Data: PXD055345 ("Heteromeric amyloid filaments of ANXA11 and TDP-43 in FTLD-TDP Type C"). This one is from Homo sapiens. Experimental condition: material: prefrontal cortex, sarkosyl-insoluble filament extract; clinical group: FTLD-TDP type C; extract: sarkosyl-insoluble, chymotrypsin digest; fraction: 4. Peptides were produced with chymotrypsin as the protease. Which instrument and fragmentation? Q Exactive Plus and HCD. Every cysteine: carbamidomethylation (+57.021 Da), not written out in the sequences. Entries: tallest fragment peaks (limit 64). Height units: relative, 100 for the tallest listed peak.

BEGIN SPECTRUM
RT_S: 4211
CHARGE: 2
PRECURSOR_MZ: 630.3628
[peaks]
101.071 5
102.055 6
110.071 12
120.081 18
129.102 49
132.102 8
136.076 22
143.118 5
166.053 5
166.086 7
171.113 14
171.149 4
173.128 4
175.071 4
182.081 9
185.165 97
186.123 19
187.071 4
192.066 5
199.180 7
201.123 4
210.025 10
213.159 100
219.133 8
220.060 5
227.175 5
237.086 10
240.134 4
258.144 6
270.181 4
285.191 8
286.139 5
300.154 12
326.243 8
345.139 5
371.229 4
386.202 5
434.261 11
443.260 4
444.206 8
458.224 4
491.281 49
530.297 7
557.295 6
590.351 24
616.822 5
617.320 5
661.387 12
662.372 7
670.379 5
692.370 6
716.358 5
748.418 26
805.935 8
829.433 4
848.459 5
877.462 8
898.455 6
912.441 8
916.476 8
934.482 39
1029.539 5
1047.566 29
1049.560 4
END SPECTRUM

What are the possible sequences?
{"VLLGESAVGKSSL": "very strong"}

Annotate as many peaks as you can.
mz,ion
132.102,y1 +L
219.133,y2 +S
434.261,y4 +KS
491.281,y5 +G
590.351,y6 +V
661.387,y7 +A
748.418,y8 +S
877.462,y9 +E
934.482,y10 +G
1047.566,y11 +L
213.159,b2 +VL
326.243,b3 +L
670.379,b7
201.123,y2-H2O
916.476,y10-H2O
185.165,a2
143.118,int. LG-CO
171.113,int. LG
175.071,int. SS
186.123,int. GK
187.071,int. GE
199.180,int. LL-CO
227.175,int. LL
240.134,int. SAV-H2O
258.144,int. SAV
285.191,int. VGK
300.154,int. LGE
345.139,int. GESA
102.055,imm(E)

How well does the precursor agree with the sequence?
With a calculated m/z of 630.3639, the error comes to -1.8 ppm.

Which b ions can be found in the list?
b2, b3 and b7.

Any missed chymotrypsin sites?
2; cleavage was missed after L2 and L3.